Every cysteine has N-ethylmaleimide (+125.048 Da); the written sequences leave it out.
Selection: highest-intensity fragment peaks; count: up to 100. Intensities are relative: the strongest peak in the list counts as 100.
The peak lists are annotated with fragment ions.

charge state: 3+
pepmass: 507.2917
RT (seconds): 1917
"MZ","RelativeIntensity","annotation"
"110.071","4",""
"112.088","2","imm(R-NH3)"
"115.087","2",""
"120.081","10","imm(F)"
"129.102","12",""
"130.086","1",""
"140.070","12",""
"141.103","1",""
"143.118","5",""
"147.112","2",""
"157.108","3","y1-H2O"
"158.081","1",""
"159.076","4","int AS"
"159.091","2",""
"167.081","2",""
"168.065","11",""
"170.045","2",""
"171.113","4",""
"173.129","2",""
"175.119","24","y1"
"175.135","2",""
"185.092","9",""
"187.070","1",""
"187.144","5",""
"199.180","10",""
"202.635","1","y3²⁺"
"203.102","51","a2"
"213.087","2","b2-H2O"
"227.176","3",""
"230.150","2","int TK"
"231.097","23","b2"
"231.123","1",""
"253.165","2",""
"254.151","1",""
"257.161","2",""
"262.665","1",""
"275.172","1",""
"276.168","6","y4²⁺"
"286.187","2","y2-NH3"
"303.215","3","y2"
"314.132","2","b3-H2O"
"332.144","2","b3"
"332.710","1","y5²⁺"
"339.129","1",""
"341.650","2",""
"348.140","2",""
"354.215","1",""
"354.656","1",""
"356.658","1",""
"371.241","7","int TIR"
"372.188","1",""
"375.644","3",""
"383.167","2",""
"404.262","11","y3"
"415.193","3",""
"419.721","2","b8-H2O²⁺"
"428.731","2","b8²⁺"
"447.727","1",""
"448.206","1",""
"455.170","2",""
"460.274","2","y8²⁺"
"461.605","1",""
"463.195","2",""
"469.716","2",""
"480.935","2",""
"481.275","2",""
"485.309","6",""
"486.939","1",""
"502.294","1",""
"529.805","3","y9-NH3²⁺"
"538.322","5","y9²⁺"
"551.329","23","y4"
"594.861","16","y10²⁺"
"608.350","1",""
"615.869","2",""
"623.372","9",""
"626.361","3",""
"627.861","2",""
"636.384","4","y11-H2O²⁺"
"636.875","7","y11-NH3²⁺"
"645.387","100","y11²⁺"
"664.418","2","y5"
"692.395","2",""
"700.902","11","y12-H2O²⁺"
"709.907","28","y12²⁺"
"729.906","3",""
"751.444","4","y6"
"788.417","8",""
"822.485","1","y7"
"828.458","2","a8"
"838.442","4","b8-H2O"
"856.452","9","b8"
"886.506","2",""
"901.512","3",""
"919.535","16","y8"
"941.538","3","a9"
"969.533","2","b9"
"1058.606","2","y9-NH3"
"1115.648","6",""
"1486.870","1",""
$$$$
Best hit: TETIRPASIFTKR - 0.99
Elemental formula: C67H114N20O20; Mass error: +0.9 ppm; Intensity explained: 69%; Bonds covered: 12 of 12; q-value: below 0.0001; Organism: Rattus norvegicus; Measured neutral mass: 1518.853 Da; Order not shown by the fragments: none

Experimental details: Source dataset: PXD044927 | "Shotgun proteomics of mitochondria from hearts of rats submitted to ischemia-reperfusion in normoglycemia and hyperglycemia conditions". Material from Rattus norvegicus was analysed. Study of how hyperglycemia affects heart sensitivity to ischemia-reperfusion. Isolated rat hearts were perfused ex vivo with normoglycemic or hyperglycemic Krebs-Henseleit buffer and submitted to ischemia-reperfusion, and cardiac mitochondria were analysed by label-free shotgun proteomics. The sample: material: cardiac mitochondria; treatment: ex vivo ischemia-reperfusion; medium: hyperglycemic Krebs-Henseleit buffer. Proteins were cut into peptides with trypsin. Instrument | Q Exactive HF.